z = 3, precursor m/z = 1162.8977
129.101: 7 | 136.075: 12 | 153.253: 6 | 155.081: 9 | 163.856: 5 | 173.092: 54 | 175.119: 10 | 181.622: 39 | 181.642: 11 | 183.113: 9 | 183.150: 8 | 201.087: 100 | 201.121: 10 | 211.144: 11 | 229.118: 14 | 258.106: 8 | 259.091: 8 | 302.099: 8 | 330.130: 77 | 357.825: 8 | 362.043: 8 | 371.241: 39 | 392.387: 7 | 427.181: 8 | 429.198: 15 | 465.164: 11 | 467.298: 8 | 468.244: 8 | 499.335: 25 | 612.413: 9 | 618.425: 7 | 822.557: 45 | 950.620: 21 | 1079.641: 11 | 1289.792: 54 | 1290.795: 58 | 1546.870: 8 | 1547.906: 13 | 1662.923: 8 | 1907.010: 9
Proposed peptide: AEEVYGEDVETLVM(+15.99)DEDEQPLEQPIIKPVR 0.90
Calculated monoisotopic mass: 3485.6760 Da
Share of listed intensity explained: 78%
Bond coverage: 10 of 29
Measured neutral mass: 3485.671 Da
Termini: one end was not made by the enzyme
Order taken from the database: A1-E2, Y5-Q19, P20-E22, P24-I25, P28-V29
Assignments:
175.119,y1 +R
371.241,y3 +PV
499.335,y4 +K
612.413,y5 +I
822.557,y7 +PI
950.620,y8 +Q
1289.792,y11 +PLE
201.087,b2 +AE
330.130,b3 +E
429.198,b4 +V
467.298,y8-17^2
173.092,a2
183.150,int(PL-28)
201.121,int(EV-28)
211.144,int(PL)
229.118,int(EV)
258.106,int(EQ)
259.091,int(EE)
302.099,int(GED)
465.164,int(YGED)
468.244,int(EQPL)
136.075,immonium Y
1290.795,y11 M+1

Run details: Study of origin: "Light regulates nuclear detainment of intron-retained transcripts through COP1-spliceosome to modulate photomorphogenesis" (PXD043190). Taxon: Arabidopsis thaliana. The sample: genotype: DCS3 overexpression (HA tag); treatment: immunoprecipitation bait DCS3 (HA tag). Proteins were proteolysed with trypsin. Spectra were acquired by HCD fragmentation; the instrument was Orbitrap Fusion.